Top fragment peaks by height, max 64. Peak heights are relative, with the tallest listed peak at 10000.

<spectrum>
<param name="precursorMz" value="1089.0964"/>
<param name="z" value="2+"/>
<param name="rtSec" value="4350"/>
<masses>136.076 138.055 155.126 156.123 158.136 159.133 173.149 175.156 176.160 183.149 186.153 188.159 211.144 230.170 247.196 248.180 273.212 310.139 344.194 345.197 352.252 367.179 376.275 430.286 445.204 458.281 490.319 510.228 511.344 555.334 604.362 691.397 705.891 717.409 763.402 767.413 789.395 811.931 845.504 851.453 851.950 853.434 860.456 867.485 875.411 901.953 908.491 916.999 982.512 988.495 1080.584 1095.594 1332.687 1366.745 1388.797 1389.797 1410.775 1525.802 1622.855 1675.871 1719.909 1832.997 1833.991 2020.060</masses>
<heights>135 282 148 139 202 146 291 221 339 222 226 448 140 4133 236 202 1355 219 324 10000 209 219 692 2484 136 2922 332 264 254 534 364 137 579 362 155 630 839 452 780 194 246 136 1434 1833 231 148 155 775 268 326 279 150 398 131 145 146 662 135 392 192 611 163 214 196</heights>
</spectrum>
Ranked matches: {"[TMT6plex]-DLPPDTTLLDLQNNK[TMT6plex] and a sodium ion in place of a proton (+21.982 Da), position not fixed by the fragments": "fairly high, 90%"}
Protein match: Decorin (DCN, P07585)
Species: Homo sapiens
Precursor neutral mass: 2176.178 Da
Interpreted peaks:
345.197 → b1
230.170 → tag ion
458.281 → b2
430.286 → a2
860.456 → y13++
845.504 → y5
916.999 → y14++
376.275 → y1
1410.775 → y10
767.413 → b5
1719.909 → y13
705.891 → y10++
555.334 → b3
811.931 → y12++
1332.687 → b10
1622.855 → y12
604.362 → y3
490.319 → y2
1080.584 → prec-NH3++
982.512 → y6
851.950 → y13-NH3++
183.149 → internal-LP-CO
310.139 → internal-PPD
1833.991 → y14 isotope
851.453 → y13-H2O++
1832.997 → y14
908.491 → y14-NH3++
763.402 → y11++
1095.594 → y7
211.144 → internal-LP
1525.802 → y11

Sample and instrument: The material is from Homo sapiens. Sample details: run type: fraction series; material: corneal stroma tissue (surgical lenticule); clinical group: myopia; tmt channels: low myopia (3 pools) and high myopia (3 pools); fraction: fraction 5. Digestion: trypsin. Fragmentation was carried out by HCD, with Q Exactive as the instrument.